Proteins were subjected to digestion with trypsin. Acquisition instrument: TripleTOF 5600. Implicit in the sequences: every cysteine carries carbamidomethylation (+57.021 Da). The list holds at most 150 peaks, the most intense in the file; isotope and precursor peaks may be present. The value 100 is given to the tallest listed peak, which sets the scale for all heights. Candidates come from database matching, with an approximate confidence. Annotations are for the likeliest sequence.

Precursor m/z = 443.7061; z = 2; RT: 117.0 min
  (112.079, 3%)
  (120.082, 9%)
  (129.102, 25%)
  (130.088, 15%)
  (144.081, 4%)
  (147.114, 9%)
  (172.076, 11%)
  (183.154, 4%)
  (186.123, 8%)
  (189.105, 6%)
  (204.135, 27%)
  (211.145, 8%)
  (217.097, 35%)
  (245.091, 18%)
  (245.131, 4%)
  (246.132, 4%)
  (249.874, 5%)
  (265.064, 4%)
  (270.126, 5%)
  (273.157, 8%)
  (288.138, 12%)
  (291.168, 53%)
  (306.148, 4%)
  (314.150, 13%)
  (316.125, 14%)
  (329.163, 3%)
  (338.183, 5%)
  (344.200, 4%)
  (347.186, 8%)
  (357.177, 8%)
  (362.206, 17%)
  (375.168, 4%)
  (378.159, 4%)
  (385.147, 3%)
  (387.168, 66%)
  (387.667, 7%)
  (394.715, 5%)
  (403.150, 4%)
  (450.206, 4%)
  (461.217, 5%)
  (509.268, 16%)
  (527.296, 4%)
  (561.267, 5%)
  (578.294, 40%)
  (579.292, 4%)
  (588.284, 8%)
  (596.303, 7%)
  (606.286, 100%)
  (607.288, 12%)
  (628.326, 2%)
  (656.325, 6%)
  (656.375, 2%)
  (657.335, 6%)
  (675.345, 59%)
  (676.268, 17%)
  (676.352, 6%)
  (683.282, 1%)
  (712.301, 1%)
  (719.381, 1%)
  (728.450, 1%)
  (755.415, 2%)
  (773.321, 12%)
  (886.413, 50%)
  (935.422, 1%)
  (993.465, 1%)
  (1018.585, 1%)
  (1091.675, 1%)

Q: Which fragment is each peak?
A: 120.08 = imm F; 129.10 = y1-H2O; 130.09 = y1-NH3; 147.11 = y1; 183.15 = a2; 186.12 = y2-H2O; 204.14 = y2; 211.15 = b2; 246.13 = y5-H2O++; 273.16 = y3-H2O; 288.14 = internal FAS-H2O; 291.17 = y3; 306.15 = internal FAS; 338.18 = y7-H3PO4++; 344.20 = y4-H2O; 362.21 = y4; 378.16 = y7-H2O++; 387.17 = y7++; 387.67 = y7++ M+1; 394.72 = prec-H3PO4++; 509.27 = y5; 578.29 = y6-H3PO4; 675.35 = y7-H3PO4; 676.27 = y6; 676.35 = y7-H3PO4 M+1; 683.28 = b6; 773.32 = y7; 886.41 = prec

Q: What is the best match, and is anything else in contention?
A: LPS(ph)FASGK (confident)

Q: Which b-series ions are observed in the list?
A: b2 and b6.